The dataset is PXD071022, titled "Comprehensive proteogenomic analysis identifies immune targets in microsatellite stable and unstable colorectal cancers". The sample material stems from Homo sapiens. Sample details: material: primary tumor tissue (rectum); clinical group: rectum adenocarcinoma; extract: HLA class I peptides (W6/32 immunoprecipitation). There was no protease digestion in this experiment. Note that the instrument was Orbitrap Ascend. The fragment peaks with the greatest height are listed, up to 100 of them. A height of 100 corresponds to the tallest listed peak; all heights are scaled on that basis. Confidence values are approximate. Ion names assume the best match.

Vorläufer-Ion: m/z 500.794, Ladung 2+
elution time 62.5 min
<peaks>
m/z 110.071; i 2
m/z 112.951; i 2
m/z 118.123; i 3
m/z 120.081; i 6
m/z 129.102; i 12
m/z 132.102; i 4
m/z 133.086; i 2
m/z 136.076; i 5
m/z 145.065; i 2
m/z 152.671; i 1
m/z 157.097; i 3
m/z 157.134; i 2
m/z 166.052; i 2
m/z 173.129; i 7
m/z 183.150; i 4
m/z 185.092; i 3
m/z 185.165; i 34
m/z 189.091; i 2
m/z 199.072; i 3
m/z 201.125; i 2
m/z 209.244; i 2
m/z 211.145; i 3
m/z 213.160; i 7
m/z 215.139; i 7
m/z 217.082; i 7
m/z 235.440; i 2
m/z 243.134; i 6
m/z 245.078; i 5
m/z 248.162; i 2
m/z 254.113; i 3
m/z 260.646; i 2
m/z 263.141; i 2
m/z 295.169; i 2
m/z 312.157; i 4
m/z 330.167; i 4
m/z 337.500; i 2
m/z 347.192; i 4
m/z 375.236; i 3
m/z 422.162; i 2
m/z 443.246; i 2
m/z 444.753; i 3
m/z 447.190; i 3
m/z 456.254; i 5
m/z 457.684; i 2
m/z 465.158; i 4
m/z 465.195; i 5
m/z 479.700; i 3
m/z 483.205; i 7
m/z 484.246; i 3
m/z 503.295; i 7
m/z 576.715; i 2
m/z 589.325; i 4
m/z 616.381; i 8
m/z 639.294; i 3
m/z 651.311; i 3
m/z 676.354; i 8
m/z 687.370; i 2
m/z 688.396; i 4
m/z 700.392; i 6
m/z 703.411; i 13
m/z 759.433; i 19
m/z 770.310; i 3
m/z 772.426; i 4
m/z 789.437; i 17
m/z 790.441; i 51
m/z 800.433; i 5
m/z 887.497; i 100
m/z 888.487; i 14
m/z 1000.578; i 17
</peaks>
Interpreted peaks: 132.10 (y1 +L), 375.24 (y3 +SR), 503.30 (y4 +Q), 616.38 (y5 +L), 703.41 (y6 +S), 790.44 (y7 +S), 887.50 (y8 +P), 211.15 (b2 +LP), 772.43 (y7-H2O), 183.15 (a2), 1000.58 (prec)
Sequence: LPSSLQSRL (tentative, 60%); alternatively LPSSIQSRL (tentative, 40%)
The sequence fits with Ile and with Leu.